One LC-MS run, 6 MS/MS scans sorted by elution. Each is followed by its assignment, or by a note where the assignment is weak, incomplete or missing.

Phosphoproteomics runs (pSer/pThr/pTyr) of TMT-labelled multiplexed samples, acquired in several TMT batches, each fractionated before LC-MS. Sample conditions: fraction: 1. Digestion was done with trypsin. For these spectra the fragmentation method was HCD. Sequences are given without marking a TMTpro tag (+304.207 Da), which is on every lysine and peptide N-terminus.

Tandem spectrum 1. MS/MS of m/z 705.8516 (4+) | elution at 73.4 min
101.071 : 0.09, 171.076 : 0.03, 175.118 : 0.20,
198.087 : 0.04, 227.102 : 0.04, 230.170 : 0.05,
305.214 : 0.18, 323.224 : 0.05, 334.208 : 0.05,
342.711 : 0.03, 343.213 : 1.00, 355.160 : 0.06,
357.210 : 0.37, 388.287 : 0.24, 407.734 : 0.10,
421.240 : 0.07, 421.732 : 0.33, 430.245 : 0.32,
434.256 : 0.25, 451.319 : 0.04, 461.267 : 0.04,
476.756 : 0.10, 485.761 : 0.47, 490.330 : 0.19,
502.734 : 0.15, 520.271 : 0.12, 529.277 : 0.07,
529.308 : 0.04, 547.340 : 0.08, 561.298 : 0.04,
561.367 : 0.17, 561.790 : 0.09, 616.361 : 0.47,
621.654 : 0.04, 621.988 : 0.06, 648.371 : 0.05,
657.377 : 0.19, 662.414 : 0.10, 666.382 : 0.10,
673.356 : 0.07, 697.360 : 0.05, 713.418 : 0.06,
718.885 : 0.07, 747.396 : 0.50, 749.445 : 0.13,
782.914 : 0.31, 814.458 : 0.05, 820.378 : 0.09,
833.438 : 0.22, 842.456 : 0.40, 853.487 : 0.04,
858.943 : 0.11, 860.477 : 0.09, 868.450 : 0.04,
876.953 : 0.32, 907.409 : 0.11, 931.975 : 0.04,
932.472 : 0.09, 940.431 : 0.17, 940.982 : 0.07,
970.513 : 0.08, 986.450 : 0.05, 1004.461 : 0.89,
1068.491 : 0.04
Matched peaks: [(175.118, "y1"), (561.298, "y5"), (820.378, "y8"), (907.409, "y9"), (1004.461, "y10"), (502.734, "y10^2"), (718.885, "y11^2"), (747.396, "y12^2"), (782.914, "y13^2"), (833.438, "y14^2"), (876.953, "y15^2"), (940.982, "y16^2"), (434.256, "b1"), (547.340, "b2"), (940.431, "b5"), (1068.491, "b6"), (986.450, "y10-H2O"), (931.975, "y16-H2O^2"), (932.472, "y16-NH3^2"), (616.361, "b3-H3PO4"), (713.418, "b4-H3PO4"), (842.456, "b5-H3PO4"), (970.513, "b6-H3PO4"), (227.102, "internal PE"), (355.160, "internal PEQ"), (490.330, "internal GK"), (561.367, "internal AGK"), (662.414, "internal TAGK"), (101.071, "imm Q"), (305.214, "whole tag")]
Possible peptides: {"ELS(+79.97)PEQSTAGKPSDGSSALDR": "firm"}
Molecular formula: C102[13C]14H193N28[15N]4O46P
Matched intensity: 54%
Neutral mass: 2819.377 Da
Residues the ladder does not order: S3-E5, D14-S16, S17-D20

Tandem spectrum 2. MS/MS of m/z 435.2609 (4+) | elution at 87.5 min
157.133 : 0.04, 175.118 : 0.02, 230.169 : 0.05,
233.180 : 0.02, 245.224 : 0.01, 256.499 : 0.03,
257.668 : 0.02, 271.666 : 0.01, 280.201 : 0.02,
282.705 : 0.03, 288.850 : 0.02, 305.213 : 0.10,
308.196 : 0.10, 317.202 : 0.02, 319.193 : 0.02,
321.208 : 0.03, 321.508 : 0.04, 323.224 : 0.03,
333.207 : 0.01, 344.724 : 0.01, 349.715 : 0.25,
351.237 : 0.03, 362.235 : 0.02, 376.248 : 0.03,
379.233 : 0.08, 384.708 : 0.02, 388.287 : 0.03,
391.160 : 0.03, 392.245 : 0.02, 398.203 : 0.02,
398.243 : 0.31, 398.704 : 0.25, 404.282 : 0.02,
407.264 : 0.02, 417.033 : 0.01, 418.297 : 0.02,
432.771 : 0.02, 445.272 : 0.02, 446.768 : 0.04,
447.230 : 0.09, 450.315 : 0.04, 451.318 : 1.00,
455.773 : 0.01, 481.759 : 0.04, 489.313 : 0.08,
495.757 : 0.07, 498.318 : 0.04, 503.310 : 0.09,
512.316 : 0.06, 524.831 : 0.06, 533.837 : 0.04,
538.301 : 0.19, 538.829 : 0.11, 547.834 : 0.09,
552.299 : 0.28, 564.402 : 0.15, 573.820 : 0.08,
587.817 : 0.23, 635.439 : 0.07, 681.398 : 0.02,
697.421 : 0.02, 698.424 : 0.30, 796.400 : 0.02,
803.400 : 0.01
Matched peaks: [(451.318, "y1"), (564.402, "y2"), (282.705, "y2^2"), (635.439, "y3"), (362.235, "b1"), (308.196, "b3^2"), (796.400, "b4"), (398.704, "b4^2"), (447.230, "b5^2"), (495.757, "b6^2"), (552.299, "b7^2"), (587.817, "b8^2"), (698.424, "b4-H3PO4"), (349.715, "b4-H3PO4^2"), (398.243, "b5-H3PO4^2"), (446.768, "b6-H3PO4^2"), (503.310, "b7-H3PO4^2"), (538.829, "b8-H3PO4^2"), (379.233, "internal PPLA"), (305.213, "whole tag")]
Possible peptides: {"GPRT(+79.97)PPLAIK": "firm"}
Molecular formula: C64[13C]14H135N16[15N]4O21P
Matched intensity: 70%
Neutral mass: 1737.014 Da
Residues the ladder does not order: P2-R3

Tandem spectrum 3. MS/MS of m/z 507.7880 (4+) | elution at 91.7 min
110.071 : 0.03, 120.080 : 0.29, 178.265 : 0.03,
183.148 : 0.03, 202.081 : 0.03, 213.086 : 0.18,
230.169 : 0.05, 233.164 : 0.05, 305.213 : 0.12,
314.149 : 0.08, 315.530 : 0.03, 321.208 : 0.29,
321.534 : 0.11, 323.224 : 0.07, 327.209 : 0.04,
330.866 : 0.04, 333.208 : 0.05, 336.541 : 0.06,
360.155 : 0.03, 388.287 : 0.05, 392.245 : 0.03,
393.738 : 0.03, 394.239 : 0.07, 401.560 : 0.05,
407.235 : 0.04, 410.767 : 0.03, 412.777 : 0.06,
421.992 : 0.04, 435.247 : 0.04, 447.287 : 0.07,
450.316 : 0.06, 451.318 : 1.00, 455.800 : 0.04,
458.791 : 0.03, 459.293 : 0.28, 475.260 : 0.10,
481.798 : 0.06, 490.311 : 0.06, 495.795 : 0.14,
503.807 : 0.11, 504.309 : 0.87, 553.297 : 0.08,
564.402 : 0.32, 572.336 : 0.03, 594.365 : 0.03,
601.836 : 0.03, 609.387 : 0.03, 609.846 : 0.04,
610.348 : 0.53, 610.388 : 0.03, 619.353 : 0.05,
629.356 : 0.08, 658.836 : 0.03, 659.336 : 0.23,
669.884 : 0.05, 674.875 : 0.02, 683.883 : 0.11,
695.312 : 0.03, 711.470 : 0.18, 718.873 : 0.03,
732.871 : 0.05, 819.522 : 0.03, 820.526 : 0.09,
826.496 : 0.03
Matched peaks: [(451.318, "y1"), (564.402, "y2"), (711.470, "y3"), (826.496, "y4"), (392.245, "b1"), (412.777, "b2^2"), (553.297, "b4^2"), (659.336, "b6^2"), (732.871, "b7^2"), (447.287, "b3-H3PO4^2"), (504.309, "b4-H3PO4^2"), (610.348, "b6-H3PO4^2"), (683.883, "b7-H3PO4^2"), (213.086, "internal PD"), (360.155, "internal PDF"), (120.080, "imm F"), (305.213, "whole tag")]
Possible peptides: {"SKS(+79.97)NPDFLK": "firm"}
Molecular formula: C70[13C]21H150N15[15N]6O27P
Matched intensity: 60%
Neutral mass: 2027.123 Da
Residues the ladder does not order: S3-N4

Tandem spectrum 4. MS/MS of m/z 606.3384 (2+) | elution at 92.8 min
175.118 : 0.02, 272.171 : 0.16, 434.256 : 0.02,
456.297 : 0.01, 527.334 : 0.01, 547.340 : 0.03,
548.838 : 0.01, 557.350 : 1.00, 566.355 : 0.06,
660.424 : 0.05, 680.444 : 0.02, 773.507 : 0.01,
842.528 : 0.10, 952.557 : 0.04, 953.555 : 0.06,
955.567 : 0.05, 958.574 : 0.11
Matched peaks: [(175.118, "y1"), (547.340, "b2"), (660.424, "b3"), (773.507, "b4"), (557.350, "prec-H3PO4^2")]
Possible peptides: {"IELLPS(+79.97)R": "tentative"}
Neutral mass: 1210.662 Da

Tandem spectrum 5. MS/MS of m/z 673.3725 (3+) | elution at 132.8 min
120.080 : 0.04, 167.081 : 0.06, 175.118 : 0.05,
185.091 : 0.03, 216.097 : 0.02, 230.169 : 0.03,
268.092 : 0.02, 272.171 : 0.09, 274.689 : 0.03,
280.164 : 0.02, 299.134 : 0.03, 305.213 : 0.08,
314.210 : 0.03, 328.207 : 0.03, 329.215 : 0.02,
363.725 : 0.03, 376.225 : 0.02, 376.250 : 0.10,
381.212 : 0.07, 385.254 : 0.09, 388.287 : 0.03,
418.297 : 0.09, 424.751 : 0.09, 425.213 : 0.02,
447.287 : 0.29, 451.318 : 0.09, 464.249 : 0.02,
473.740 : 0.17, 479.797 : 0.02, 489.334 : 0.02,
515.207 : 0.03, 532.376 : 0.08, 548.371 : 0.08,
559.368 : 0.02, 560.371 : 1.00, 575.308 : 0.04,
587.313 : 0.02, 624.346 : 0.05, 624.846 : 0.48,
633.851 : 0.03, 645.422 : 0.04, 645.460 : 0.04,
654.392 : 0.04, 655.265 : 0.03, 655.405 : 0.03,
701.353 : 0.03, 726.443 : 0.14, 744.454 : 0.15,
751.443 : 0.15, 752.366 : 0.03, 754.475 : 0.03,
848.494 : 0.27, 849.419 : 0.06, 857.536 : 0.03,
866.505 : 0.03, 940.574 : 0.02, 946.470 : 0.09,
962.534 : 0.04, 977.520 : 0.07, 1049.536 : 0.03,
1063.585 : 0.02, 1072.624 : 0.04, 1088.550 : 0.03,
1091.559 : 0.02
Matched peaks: [(175.118, "y1"), (385.254, "y3"), (752.366, "y6"), (849.419, "y7"), (425.213, "y7^2"), (946.470, "y8"), (473.740, "y8^2"), (376.250, "b1"), (447.287, "b2"), (560.371, "b3"), (744.454, "b5"), (857.536, "b6"), (1072.624, "b8"), (654.392, "y6-H3PO4"), (751.443, "y7-H3PO4"), (376.225, "y7-H3PO4^2"), (848.494, "y8-H3PO4"), (424.751, "y8-H3PO4^2"), (962.534, "y9-H3PO4"), (1063.585, "y10-H3PO4"), (726.443, "b5-H2O"), (940.574, "b7-H2O"), (532.376, "a3"), (167.081, "internal PS-H2O"), (185.091, "internal PS"), (216.097, "internal TN"), (305.213, "whole tag")]
Possible peptides: {"AALPSLTNPPSLS(+79.97)PIR": "good", "AALPSLTNPPS(+79.97)LSPIR": "speculative"}
Molecular formula: C81[13C]7H150N21[15N]2O28P
Matched intensity: 63%
Neutral mass: 2017.096 Da
Residues the ladder does not order: P4-S5, T7-N8, S11-S13, P14-I15

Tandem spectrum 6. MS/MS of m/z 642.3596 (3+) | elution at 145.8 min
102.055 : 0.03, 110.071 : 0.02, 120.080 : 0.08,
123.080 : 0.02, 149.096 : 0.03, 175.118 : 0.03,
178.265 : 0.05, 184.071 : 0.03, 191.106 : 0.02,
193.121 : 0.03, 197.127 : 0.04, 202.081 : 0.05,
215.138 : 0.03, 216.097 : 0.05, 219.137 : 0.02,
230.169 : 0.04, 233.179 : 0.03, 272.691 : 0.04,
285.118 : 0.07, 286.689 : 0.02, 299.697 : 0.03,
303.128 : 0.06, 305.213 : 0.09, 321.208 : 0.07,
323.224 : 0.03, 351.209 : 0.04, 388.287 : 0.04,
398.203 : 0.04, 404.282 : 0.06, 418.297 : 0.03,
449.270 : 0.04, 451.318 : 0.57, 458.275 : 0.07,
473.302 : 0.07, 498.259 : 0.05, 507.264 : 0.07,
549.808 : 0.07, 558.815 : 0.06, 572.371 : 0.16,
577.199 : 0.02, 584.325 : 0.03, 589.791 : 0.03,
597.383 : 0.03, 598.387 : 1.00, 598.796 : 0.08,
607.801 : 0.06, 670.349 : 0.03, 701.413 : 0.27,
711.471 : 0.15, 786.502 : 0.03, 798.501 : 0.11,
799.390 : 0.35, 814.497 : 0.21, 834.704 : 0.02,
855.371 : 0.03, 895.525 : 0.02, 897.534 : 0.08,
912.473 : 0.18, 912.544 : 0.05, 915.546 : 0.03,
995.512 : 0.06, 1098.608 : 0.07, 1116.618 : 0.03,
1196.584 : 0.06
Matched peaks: [(451.318, "y1"), (598.387, "y2"), (299.697, "y2^2"), (711.471, "y3"), (798.501, "y4"), (912.544, "y5"), (404.282, "b1"), (670.349, "b3"), (799.390, "b4"), (912.473, "b5"), (895.525, "y5-NH3"), (473.302, "b2-H3PO4"), (572.371, "b3-H3PO4"), (701.413, "b4-H3PO4"), (814.497, "b5-H3PO4"), (915.546, "b6-H3PO4"), (995.512, "b6-H2O"), (1116.618, "b8-H3PO4"), (1196.584, "b8-H2O"), (184.071, "internal NS-H2O"), (197.127, "internal LT-H2O"), (202.081, "internal NS"), (215.138, "internal LT"), (216.097, "internal TN"), (285.118, "internal TNS-H2O"), (303.128, "internal TNS"), (102.055, "imm E"), (120.080, "imm F"), (305.213, "whole tag")]
Possible peptides: {"VS(+79.97)VELTNSLFK": "firm"}
Molecular formula: C72[13C]14H144N15[15N]4O27P
Matched intensity: 74%
Neutral mass: 1924.057 Da
Residues the ladder does not order: S2-V3